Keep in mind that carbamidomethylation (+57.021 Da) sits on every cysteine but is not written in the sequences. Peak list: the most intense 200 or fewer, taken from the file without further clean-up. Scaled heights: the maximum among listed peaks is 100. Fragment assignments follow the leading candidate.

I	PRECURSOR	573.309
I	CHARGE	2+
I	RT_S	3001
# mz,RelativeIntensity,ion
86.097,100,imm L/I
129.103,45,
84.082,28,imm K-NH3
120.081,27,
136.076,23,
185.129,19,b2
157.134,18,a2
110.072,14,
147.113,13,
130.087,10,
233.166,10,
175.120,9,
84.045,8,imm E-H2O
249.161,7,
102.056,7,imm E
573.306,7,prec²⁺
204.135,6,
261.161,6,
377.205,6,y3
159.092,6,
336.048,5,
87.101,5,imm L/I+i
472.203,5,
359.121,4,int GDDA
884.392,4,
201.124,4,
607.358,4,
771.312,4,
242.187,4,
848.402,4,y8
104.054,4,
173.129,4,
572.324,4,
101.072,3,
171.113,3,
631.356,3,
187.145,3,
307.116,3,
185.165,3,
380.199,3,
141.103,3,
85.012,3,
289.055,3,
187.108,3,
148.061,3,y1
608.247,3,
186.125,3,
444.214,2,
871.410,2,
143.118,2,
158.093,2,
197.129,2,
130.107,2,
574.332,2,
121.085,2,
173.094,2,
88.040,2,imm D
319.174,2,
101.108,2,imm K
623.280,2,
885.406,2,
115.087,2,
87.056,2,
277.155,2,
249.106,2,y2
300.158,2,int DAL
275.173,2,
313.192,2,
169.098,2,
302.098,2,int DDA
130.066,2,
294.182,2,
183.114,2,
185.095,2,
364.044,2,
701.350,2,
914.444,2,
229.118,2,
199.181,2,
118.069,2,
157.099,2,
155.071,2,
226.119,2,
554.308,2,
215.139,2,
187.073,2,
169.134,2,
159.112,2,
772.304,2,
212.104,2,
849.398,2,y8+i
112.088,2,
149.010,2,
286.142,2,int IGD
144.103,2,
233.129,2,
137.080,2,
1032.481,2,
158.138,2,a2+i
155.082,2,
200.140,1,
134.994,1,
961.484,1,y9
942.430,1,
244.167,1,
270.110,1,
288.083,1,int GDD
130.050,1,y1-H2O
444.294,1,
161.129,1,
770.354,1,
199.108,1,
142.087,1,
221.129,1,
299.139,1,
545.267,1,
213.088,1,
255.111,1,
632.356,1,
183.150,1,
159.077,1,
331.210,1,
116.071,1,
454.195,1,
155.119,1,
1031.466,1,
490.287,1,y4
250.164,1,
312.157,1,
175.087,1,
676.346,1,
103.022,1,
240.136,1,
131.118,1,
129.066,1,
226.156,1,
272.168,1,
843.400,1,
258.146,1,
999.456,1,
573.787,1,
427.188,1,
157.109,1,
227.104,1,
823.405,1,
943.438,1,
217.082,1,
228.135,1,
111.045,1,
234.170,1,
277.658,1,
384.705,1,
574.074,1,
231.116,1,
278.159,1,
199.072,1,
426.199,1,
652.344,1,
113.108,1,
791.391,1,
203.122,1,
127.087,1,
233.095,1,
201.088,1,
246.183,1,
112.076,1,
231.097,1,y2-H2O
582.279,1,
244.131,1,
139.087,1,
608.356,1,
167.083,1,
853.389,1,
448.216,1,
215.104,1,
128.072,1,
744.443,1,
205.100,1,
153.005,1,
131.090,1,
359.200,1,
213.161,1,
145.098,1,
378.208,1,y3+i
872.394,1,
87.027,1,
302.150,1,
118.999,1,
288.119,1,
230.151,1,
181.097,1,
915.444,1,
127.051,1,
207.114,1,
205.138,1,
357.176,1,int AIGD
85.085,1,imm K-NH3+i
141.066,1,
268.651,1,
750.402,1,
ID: IAIGDDALKTE (40%); else ALLEDEEAKK (5%)
Different peptides fit this precursor.
Precursor neutral mass: 1144.603 Da

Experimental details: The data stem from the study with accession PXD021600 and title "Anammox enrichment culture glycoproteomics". The study covers Candidatus Kuenenia stuttgartensis and Candidatus Brocadia sapporoensis. The study characterises the surface-layer protein glycosylation of anammox bacteria, mainly Ca. Kuenenia stuttgartiensis, using a new untargeted glycoproteomics approach that bins glycan masses from high-resolution shotgun proteomics data. Enrichment culture biomass and a gel-isolated putative surface-layer protein of Ca. Brocadia sapporoensis were analysed. Sample details: material: enrichment culture biomass. Digested with trypsin. Fragmentation by HCD; spectra measured on Q Exactive.